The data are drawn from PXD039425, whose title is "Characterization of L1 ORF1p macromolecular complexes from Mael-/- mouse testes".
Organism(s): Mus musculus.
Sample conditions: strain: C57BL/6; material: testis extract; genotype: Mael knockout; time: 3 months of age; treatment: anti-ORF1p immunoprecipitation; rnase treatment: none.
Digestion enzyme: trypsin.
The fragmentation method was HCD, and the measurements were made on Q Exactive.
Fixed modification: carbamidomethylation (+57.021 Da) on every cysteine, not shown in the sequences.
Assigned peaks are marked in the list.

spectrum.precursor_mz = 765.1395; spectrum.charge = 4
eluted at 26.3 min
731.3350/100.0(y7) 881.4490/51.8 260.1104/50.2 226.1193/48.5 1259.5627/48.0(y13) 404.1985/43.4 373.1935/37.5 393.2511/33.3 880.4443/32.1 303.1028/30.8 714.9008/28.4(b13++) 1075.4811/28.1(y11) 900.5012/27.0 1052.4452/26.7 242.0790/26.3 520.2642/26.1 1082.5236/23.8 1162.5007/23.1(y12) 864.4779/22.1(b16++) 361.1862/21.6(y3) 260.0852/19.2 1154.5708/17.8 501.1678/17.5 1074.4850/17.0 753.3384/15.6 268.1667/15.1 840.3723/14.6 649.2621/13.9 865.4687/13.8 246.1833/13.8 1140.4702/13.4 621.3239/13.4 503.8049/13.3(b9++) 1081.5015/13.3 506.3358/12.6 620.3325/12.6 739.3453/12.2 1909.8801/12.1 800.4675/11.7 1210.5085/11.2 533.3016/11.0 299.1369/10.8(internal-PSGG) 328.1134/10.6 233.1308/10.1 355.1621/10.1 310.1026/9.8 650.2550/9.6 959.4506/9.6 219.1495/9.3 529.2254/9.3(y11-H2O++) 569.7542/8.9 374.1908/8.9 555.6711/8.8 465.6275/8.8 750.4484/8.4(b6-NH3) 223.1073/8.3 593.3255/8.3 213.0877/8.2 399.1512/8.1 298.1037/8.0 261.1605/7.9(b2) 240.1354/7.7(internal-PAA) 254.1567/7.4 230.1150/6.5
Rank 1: FIPRPRPAAPPPMVAEAPSGGTEPGSEGER [90%]
Chemical formula: C133H209N39O42S; Calculated mass: 3056.5138 Da; Precursor error: +4.9 ppm; Matched intensity: 27%; Bonds covered: 9 of 29; Observed mass: 3056.529 Da